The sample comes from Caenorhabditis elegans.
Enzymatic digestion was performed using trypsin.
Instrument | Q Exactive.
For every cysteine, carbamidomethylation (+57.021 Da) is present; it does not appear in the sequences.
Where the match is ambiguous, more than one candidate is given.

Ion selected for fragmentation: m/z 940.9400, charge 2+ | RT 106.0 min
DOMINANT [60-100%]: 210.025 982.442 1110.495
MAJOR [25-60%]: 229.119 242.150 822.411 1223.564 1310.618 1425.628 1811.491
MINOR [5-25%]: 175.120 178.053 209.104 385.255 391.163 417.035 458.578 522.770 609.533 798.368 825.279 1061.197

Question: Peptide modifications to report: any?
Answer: No modifications to list.

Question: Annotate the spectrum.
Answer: 175.120 y1 +R, 822.411 y7, 982.442 y8 +C, 1110.495 y9 +Q, 1223.564 y10 +L, 1310.618 y11 +S, 1425.628 y12 +D, 229.119 b2 +DL, 242.150 int LQ

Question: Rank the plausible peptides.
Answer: DLVQDSLQCSSTCVIR (confidence 99%)

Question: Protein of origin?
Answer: N-acetyltransferase domain-containing protein (anat-1, G5EDH7), residues 112 to 127.

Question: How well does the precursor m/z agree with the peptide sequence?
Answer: The calculated m/z comes out at 940.9457, for an error of -6.0 ppm.